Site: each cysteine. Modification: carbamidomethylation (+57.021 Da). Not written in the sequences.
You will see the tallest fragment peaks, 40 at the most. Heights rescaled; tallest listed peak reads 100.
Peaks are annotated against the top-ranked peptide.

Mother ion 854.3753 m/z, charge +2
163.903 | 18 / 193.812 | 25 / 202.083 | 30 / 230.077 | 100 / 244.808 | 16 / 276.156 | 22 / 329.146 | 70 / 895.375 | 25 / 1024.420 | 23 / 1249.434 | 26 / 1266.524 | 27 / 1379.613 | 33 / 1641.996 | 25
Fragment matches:
276.16,y2 +EK
895.38,y7
1024.42,y8 +E
1266.52,y10 +NQ
1379.61,y11 +L
230.08,b2 +ND
329.15,b3 +V
202.08,a2
Leading candidate: NDVLNQETEEEMEK
Reliability: highly likely
Mods: none
Elemental formula: C68H110N18O31S
Precursor mass error: +3.2 ppm
Matched intensity: 75%
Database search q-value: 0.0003
Measured neutral mass: 1706.736 Da
Specificity: one end was not made by the enzyme
Order not fixed by the main ion series: N1-D2, N5-Q6, T8-M12, E13-K14

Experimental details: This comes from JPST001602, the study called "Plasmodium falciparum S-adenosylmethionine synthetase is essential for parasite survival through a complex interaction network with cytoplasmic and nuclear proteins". Conditions of this sample: organism: Plasmodium falciparum; strain: NF54; extract: streptavidin pull-down of biotinylated proteins; method: nanoLC-MS/MS Orbitrap Exploris 480 DDA positive mode. Digestion enzyme: trypsin. Peptide fragmentation: HCD.